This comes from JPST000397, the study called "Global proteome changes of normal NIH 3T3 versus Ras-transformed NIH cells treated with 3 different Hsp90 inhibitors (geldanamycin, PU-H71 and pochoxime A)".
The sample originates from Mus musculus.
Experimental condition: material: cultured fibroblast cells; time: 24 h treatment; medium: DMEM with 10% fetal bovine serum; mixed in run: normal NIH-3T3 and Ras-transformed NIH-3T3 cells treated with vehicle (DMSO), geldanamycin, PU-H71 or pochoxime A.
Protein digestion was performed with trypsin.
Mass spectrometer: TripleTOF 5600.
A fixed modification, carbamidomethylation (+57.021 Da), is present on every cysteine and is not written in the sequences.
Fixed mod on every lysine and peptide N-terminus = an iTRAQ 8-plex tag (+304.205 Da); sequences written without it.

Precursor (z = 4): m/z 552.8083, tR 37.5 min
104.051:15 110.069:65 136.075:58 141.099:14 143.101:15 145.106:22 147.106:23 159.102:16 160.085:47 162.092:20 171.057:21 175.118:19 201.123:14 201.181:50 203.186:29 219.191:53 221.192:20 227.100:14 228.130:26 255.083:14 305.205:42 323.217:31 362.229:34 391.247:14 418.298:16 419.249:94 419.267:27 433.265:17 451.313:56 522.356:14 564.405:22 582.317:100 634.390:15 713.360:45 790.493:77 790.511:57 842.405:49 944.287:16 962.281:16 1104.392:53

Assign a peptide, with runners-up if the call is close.
GGYMEVINLHPEIK
Estimated probability: 0.99

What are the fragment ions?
[(451.313, "y1"), (564.405, "y2"), (790.493, "y4"), (634.390, "y8^2"), (362.229, "b1"), (419.249, "b2"), (582.317, "b3"), (713.360, "b4"), (842.405, "b5"), (227.100, "PE internal"), (104.051, "immonium M"), (110.069, "immonium H"), (136.075, "immonium Y")]

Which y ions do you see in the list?
y1, y2, y4 and y8.

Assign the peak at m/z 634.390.
m/z 634.390 is identified as y8^2, representing the last 8 residues (INLHPEIK), charge 2+.

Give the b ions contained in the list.
b1, b2, b3, b4 and b5.

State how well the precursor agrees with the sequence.
Referenced to the computed m/z of 552.8131, the error is -8.7 ppm.